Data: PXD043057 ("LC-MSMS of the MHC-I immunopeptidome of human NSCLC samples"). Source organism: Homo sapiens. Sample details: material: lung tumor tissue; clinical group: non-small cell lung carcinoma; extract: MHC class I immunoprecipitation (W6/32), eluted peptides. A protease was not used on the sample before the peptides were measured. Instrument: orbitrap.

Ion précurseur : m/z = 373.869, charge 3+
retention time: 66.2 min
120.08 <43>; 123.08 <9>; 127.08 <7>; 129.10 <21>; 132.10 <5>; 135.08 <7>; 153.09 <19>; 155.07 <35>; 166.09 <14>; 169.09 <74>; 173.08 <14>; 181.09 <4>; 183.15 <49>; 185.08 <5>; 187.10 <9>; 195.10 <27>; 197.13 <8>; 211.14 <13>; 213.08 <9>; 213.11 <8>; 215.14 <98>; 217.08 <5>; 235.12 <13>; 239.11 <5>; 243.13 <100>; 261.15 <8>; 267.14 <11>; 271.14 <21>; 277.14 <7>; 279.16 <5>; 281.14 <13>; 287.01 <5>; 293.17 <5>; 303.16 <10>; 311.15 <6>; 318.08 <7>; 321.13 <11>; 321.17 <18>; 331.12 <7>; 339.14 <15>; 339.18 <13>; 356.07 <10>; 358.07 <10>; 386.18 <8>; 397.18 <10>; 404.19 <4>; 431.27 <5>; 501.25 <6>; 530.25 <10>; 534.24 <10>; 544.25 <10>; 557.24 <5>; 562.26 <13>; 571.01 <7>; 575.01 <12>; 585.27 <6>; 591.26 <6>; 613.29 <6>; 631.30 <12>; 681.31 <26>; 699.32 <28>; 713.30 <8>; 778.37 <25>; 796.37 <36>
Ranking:
* IPLPHGTHTF (confident, 99%)
Mods: none; Formula: C53H78N14O13; Calculated monoisotopic mass: 1118.5873 Da; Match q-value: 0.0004; Source protein: E3 ubiquitin-protein ligase pellino homolog 1 (PELI1, Q96FA3); Protein positions: 382-391; Residues whose order the peaks leave open: I1-P2, G6-T7
Peak identities: 166.09 y1, 267.14 y2, 404.19 y3, 562.26 y5, 699.32 y6, 796.37 y7, 211.14 b2, 386.18 y3-18, 544.25 y5-18, 681.31 y6-18, 778.37 y7-18, 183.15 a2, 397.18 internal GTHT, 530.25 internal PHGTH, 631.30 internal PHGTHT, 120.08 Imm-F